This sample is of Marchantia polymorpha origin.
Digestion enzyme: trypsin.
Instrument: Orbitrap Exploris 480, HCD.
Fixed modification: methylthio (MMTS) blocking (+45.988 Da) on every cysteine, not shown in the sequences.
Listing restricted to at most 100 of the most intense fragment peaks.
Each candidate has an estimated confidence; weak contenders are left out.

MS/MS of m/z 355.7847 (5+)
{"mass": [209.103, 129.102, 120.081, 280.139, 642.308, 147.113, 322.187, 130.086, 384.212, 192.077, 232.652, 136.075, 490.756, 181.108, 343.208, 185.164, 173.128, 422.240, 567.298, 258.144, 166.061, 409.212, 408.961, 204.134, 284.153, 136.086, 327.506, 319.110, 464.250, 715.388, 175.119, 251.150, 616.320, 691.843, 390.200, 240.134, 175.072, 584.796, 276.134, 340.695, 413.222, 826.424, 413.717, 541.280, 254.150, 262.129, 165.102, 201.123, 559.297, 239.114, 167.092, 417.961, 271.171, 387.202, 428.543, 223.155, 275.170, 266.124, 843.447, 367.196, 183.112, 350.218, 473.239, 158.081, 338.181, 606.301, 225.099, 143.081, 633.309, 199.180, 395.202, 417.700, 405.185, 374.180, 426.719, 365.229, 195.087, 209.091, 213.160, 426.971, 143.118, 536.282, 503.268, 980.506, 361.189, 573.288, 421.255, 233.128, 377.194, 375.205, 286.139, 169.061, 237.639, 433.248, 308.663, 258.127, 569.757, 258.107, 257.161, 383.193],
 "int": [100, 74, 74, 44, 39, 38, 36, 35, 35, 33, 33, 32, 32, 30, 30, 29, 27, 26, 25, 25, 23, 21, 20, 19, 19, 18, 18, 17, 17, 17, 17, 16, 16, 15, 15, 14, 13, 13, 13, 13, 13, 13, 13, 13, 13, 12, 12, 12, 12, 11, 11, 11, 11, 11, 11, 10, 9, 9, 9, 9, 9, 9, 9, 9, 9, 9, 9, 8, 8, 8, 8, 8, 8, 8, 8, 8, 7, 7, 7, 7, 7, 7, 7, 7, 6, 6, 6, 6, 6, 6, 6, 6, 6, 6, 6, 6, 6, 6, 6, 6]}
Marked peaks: 129.102 (y1-18), 120.081 (Imm-F), 280.139 (b3), 642.308 (y11^2), 147.113 (y1), 322.187 (int(AHL)), 130.086 (y1-17), 490.756 (y8^2), 422.240 (y3), 258.144 (y2-17), 327.506 (y8^3), 715.388 (y6), 616.320 (y5), 691.843 (y12^2), 390.200 (y10^3), 584.796 (y10^2), 826.424 (y7-17), 413.717 (y7-17^2), 541.280 (y9^2), 262.129 (b3-18), 559.297 (y4), 387.202 (b11^3), 428.543 (y11^3), 275.170 (y2), 843.447 (y7), 350.218 (int(HLV)), 143.081 (b2), 633.309 (y11-18^2), 980.506 (y8), 361.189 (y9^3), 421.255 (int(AHLV)), 308.663 (y5^2), 257.161 (y2-18)
Peptide call: AAHLVDSTHQVGHFQK - 99%
Precursor mass error: -2.2 ppm
Matched intensity: 41%
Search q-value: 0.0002
Measured neutral mass: 1773.887 Da